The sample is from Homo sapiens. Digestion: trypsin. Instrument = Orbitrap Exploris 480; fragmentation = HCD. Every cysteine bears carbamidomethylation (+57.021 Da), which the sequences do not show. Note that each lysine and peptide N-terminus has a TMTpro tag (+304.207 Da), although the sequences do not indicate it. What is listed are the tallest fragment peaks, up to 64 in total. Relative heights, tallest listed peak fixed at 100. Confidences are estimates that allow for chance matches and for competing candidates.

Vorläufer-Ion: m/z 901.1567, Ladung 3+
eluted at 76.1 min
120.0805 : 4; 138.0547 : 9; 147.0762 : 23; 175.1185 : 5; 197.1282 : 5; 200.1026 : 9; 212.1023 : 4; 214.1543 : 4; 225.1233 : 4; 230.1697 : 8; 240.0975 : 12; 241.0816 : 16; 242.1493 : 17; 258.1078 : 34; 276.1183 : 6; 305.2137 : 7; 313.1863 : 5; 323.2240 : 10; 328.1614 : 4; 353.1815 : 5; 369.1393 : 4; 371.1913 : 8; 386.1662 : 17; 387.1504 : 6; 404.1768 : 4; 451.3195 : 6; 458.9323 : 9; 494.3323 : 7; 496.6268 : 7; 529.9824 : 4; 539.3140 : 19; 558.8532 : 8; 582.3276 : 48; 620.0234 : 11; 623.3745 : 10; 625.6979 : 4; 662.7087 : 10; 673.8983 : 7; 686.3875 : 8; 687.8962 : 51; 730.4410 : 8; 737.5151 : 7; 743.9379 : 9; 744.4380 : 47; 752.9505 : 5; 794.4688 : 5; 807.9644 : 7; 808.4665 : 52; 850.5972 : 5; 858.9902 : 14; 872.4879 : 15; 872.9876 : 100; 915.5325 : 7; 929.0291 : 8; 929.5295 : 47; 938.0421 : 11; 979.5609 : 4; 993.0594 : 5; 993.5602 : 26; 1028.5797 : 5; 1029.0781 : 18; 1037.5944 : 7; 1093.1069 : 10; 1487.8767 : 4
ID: KLHEEEIQELQAQIQEQ (99%)
PTMs: only the fixed ones | Formula: C105[13C]14H195N27[15N]4O39 | Calculated mass: 2700.4580 Da | Explained intensity: 63% | Backbone bonds with an ion: 16 of 16
Fragment annotation:
- y1, 147.0762
- y2, 276.1183
- y3, 404.1768
- b1, 737.5151
- b2, 850.5972
- b3^2, 494.3323
- b4^2, 558.8532
- b5^2, 623.3745
- b6^2, 687.8962
- b7, 1487.8767
- b7^2, 744.4380
- b8^2, 808.4665
- b9^2, 872.9876
- b10^2, 929.5295
- b11^2, 993.5602
- b12^2, 1029.0781
- b13^2, 1093.1069
- y2-H2O, 258.1078
- y3-H2O, 386.1662
- y3-NH3, 387.1504
- int. QA, 200.1026
- int. IQ-CO, 214.1543
- int. IQ, 242.1493
- int. LQA, 313.1863
- int. QAQ, 328.1614
- int. EIQ-H2O, 353.1815
- int. EIQ, 371.1913
- intact tag, 305.2137